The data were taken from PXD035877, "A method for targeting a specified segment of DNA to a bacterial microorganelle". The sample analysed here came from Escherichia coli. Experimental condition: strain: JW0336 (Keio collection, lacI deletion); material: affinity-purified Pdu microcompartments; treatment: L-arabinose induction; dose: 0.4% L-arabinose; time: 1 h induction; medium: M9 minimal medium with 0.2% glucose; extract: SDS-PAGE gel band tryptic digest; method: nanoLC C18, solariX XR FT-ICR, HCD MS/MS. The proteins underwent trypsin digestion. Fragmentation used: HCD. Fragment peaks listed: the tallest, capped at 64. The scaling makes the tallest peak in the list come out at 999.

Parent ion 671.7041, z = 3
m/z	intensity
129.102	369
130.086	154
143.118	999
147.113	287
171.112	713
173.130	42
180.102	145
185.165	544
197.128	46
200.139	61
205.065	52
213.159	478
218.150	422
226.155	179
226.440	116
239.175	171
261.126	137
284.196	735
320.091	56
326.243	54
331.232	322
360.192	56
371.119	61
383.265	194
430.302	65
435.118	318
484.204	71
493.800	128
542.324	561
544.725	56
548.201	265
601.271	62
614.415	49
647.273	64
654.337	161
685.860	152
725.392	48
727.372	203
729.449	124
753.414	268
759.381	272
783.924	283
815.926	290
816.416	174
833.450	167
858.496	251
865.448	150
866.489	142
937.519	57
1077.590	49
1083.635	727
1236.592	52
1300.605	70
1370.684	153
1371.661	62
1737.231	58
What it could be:
1. AVIVIM(ox)GDDPKEDLAVLAK: 99%
Modifications: oxidation on M6; Chemical formula: C89H153N21O29S; Calculated monoisotopic mass: 2012.0864 Da; Error: +2.0 ppm; Explained intensity: 78%; Backbone bonds with an ion: 14 of 18; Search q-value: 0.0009; From protein: Inner membrane lipoprotein DcrB (dcrB, P0AEE1); Position in protein: 83-101; Residues the ladder does not order: A1-V2, G7-D9, L14-A15
Fragment assignments: y1-H2O at 129.102, y1-NH3 at 130.086, a2 at 143.118, y1 at 147.113, b2 at 171.112, int(VI-CO) at 185.165, y2-H2O at 200.139, int(M(ox)G) at 205.065, int(VI) at 213.159, y2 at 218.150, int(PK) at 226.155, int(IM(ox)) at 261.126, b3 at 284.196, int(M(ox)GD) at 320.091, int(IVI) at 326.243, y3 at 331.232, int(VIM(ox)) at 360.192, b4 at 383.265, y4 at 430.302, int(M(ox)GDD) at 435.118, y9++ at 493.800, y10++ at 542.324, y6 at 614.415, y13++ at 685.860, y7 at 729.449, y14++ at 759.381, y15-CH4SO++ at 783.924, y15++ at 815.926, y16-CH4SO++ at 833.450, y8 at 858.496, y16++ at 865.448, y10 at 1083.635